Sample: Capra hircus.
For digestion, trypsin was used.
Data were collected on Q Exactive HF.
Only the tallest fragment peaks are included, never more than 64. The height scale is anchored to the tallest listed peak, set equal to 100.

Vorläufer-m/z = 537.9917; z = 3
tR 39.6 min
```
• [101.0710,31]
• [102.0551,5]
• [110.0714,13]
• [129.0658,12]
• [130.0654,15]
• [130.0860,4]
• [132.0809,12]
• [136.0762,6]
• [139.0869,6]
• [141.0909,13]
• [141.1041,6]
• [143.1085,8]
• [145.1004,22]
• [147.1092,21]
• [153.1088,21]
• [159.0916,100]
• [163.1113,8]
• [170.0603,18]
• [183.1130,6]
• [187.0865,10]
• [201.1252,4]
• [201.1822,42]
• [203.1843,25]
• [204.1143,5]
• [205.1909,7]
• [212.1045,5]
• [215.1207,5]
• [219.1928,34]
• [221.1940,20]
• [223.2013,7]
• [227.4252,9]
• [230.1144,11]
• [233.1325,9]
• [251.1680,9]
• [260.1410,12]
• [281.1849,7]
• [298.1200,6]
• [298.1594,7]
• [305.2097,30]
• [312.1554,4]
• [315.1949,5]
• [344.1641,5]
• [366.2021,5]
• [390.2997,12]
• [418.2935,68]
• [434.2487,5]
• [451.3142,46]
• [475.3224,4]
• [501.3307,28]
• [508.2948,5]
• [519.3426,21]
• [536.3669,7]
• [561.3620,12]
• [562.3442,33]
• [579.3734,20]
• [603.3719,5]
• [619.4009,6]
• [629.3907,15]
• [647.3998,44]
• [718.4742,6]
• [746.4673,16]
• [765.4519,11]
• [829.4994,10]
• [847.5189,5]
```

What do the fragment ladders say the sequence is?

With m/z 537.9917 and charge 3+, the precursor has a neutral mass of 1610.953 Da.

Beginning at water plus a proton (19.018), read the y ions from the C-terminus:
y1 451.3142: +432.2964 = K(+304.21)
y2 579.3734: +128.0592 = Q
y3 765.4519: +186.0785 = W
Step from the last y ion to MH+: 846.51 = a gap of unknown composition

The b-ion series, read from the N-terminus, with a start of 1.007 (one proton):
b1 418.2935: +417.2862 = L/I with the terminal +304.21
b2 519.3426: +101.0491 = T
b3 647.3998: +128.0572 = Q
b4 746.4673: +99.0675 = V
b5 847.5189: +101.0516 = T
MH+ - H2O - last b ion: 746.43 = a gap of unknown composition

Matched peptide: [iTRAQ8plex]-ITQVTWQK[iTRAQ8plex]. Calculated mass: 1610.961 Da. The mass differences alone cannot distinguish L from I.

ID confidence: near certain, 99%
Fragment matches: y1 at 451.3142, y2 at 579.3734, y3 at 765.4519, b1 at 418.2935, b2 at 519.3426, b3 at 647.3998, b4 at 746.4673, b5 at 847.5189, y2-H2O at 561.3620, y2-NH3 at 562.3442, b2-H2O at 501.3307, b3-H2O at 629.3907, b5-H2O at 829.4994, a1 at 390.2997, a3 at 619.4009, a4 at 718.4742, internal TQ at 230.1144, immonium Q at 101.0710, immonium W at 159.0916, intact tag at 305.2097